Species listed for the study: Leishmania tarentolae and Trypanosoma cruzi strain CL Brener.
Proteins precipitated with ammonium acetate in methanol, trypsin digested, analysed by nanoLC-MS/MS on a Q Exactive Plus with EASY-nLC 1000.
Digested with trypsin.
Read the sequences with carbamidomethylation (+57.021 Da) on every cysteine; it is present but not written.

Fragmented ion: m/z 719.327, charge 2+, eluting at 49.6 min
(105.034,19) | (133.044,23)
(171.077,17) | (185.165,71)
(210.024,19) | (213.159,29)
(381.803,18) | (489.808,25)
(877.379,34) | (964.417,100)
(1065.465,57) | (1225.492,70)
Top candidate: VICTSAEDCQVR
Confidence: 90%
Not ruled out: n/a
Modified residues: only the fixed ones; Elemental formula: C56H96N18O22S2; Intensity explained: 80%; Cleavages seen: 4 of 11; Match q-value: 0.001; Protein: Mitochondrial oligo_U binding protein TBRGG1, putative (Tc00.1047053507927.20, Q4D590); Position in protein: 824-835; Species: Trypanosoma cruzi; Observed mass: 1436.639 Da
Interpreted peaks: 964.417: y8, 185.165: a2, 1225.492: y10, 1065.465: y9, 877.379: y7, 213.159: b2, 133.044: imm C(cam)